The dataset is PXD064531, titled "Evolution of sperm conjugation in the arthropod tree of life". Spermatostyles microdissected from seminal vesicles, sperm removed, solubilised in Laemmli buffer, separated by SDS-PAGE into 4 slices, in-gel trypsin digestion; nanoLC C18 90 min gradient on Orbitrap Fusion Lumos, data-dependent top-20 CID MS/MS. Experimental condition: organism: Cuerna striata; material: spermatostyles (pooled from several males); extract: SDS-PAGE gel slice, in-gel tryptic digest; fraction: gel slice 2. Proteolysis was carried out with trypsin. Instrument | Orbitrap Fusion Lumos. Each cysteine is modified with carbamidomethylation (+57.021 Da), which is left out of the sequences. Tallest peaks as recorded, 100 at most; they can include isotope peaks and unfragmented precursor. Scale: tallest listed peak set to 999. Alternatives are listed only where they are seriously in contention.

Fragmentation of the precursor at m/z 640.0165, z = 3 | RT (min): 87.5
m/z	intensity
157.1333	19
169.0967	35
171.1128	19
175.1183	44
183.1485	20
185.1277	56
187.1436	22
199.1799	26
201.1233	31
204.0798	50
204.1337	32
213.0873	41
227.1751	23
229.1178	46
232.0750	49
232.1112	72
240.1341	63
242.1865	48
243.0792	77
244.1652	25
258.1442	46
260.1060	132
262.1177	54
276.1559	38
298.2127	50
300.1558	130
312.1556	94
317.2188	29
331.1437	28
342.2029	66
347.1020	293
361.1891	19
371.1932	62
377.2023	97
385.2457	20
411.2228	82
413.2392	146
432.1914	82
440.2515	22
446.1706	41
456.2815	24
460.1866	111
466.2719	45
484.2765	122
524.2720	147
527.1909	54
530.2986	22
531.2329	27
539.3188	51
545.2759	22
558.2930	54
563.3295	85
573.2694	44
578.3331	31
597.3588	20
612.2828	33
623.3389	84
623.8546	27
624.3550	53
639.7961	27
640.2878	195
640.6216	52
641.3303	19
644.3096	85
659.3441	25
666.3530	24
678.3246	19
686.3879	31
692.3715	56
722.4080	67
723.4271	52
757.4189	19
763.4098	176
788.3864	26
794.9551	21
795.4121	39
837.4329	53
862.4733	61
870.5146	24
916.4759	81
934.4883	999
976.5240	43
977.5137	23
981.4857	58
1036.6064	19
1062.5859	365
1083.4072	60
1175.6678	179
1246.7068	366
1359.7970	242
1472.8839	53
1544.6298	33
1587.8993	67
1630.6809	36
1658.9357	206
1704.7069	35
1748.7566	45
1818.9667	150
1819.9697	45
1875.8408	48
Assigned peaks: 934.4883 -> y8, 1246.7068 -> y11, 1062.5859 -> y9, 347.1020 -> internal CAD, 1359.7970 -> y12, 1658.9357 -> y15, 1175.6678 -> y10, 1818.9667 -> y16, 524.2720 -> y4, 413.2392 -> internal ADII, 260.1060 -> b2, 300.1558 -> internal ADI, 460.1866 -> internal CADI, 377.2023 -> y3, 312.1556 -> internal PDV, 623.3389 -> y5, 411.2228 -> internal PDVV, 916.4759 -> y8-H2O, 232.1112 -> a2, 722.4080 -> y6, 1587.8993 -> y14, 342.2029 -> internal DII, 185.1277 -> internal IA, 558.2930 -> internal PDVVF, 1472.8839 -> y13, 837.4329 -> y7, 204.0798 -> internal CA-CO, 298.2127 -> internal IIA, 232.0750 -> internal CA, 242.1865 -> internal LK, 229.1178 -> internal DI, 258.1442 -> y2-H2O, 1819.9697 -> y16 13C, 446.1706 -> b4, 213.0873 -> internal PD, 276.1559 -> y2, 201.1233 -> internal DI-CO, 331.1437 -> b3, 623.8546 -> y11++, 199.1799 -> internal II-CO, 659.3441 -> internal PDVVFT, 227.1751 -> internal II, 440.2515 -> internal KPDV, 157.1333 -> internal IA-CO
Matches: {"VCADIIALKPDVVFTEK": "firm"}
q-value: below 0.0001; Protein: T-complex protein 1 subunit gamma (g.27907, A0A1B6F2A8); Residues: 234-250; Measured neutral mass: 1917.028 Da; Stretches of unproven order: E16-K17